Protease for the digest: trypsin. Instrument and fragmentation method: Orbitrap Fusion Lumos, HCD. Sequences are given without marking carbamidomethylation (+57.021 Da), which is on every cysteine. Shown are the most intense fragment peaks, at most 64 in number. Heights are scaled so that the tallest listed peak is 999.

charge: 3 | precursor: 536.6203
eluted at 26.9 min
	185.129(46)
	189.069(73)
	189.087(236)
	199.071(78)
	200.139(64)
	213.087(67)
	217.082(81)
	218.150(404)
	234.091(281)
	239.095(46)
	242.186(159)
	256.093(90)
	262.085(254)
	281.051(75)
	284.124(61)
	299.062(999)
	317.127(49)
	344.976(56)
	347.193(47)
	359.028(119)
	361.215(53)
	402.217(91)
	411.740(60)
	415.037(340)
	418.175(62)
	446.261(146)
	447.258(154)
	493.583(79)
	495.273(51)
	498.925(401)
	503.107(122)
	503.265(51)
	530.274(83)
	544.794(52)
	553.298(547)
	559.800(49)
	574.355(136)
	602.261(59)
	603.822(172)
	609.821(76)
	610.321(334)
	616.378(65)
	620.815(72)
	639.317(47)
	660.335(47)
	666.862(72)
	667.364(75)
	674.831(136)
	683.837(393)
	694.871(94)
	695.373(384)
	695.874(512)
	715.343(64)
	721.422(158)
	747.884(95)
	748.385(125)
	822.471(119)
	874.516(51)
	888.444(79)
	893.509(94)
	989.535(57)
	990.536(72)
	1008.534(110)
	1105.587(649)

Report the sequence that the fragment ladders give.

The precursor appears at m/z 536.6203 with charge 3+; its neutral mass is 1606.839 Da.

Reading from the C-terminal end, the y series starts at water plus a proton (19.018):
y2 218.150: +199.132 = a mass that would fit A + K
y3 347.193: +129.043 = E
y4 446.261: +99.068 = V
y5 574.355: +128.094 = K
y6 721.422: +147.067 = F
y7 822.471: +101.049 = T
y8 893.509: +71.038 = A
y9 1008.534: +115.025 = D
y10 1105.587: +97.053 = P
Final y -> MH+: 502.26 = a gap of unknown composition

We read the b series from the N-terminus, starting from a proton (1.007):
b2 242.186: +241.179 = a mass that would fit K + L/I
b3 402.217: +160.031 = C(+57.02)
b4 503.265: +101.048 = T
b6 715.343: +212.078 = a mass that would fit D + P

Reading, N- to C-terminus: <241.179>CTPDATFKVE<199.132> (unresolved stretches are given as masses).

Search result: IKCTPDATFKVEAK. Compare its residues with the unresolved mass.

IK accounts for the 241.179 gap (calc. 241.179).
AK accounts for the 199.132 gap (calc. 199.132).
The peptide's calculated mass is 1606.839 Da.

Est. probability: 99%
Ion assignments: y2-18 = 200.139, y2 = 218.150, b2 = 242.186, PDA internal = 284.124, y3 = 347.193, y6^2 = 361.215, b3 = 402.217, y7^2 = 411.740, y4 = 446.261, y8^2 = 447.258, y13^3 = 498.925, b4 = 503.265, y10^2 = 553.298, y5 = 574.355, y11^2 = 603.822, PDATFK internal = 660.335, y12-18^2 = 674.831, y12^2 = 683.837, b6 = 715.343, y6 = 721.422, y13^2 = 747.884, y13^2 iso1 = 748.385, y7 = 822.471, y8 = 893.509, y9 = 1008.534, y10 = 1105.587